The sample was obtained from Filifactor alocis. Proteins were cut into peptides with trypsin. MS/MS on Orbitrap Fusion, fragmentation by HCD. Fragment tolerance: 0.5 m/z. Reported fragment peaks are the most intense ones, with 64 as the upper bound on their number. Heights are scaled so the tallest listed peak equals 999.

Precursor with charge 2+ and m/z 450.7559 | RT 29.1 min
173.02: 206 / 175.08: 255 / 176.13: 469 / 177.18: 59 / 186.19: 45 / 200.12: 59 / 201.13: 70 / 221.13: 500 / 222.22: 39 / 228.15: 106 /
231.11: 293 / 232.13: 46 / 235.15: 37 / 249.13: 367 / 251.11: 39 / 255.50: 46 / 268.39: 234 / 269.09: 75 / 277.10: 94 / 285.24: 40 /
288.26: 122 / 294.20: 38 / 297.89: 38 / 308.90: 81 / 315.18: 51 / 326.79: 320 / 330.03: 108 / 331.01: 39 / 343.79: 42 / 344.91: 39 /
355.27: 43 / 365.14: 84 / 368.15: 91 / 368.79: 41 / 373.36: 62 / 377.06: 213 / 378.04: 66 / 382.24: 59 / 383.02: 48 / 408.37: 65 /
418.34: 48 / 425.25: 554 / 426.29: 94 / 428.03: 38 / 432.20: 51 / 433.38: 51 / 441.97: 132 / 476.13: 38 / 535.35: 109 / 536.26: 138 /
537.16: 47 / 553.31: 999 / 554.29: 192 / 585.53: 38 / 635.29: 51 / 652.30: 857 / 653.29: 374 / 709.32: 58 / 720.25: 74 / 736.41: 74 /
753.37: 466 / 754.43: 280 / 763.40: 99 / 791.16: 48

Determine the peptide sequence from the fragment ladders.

The precursor ion (m/z 450.7559, charge 2+) has a neutral mass of 899.497 Da.

y-ion series, C-terminus onward, starting at 19.018 (water plus a proton):
y1 175.08: +156.06 = R
y2 288.26: +113.18 = L/I
y3 425.25: +136.99 = H
y4 553.31: +128.06 = K/Q
y5 652.30: +98.99 = V
y6 753.37: +101.07 = T
From the end of the y ladder to the whole peptide (MH+): 147.13 = F

This spectrum was matched to FTVQHIR, which has a computed mass of 899.498 Da. The ladders do not distinguish L from I or K from Q.

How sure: 0.99
Peak assignments: 175.08 [y1+] | 221.13 [a2+] | 231.11 [b2-H2O+] | 249.13 [b2+] | 277.10 [y4++] | 288.26 [y2+] | 326.79 [y5++] | 330.03 [b3-H2O+] | 425.25 [y3+] | 426.29 [y3+ iso1] | 441.97 [precursor-H2O++] | 535.35 [y4-H2O+] | 536.26 [y4-NH3+] | 537.16 [y4-NH3+ iso1] | 553.31 [y4+] | 554.29 [y4+ iso1] | 652.30 [y5+] | 653.29 [y5+ iso1] | 709.32 [b6-NH3+] | 736.41 [y6-NH3+] | 753.37 [y6+] | 754.43 [y6+ iso1]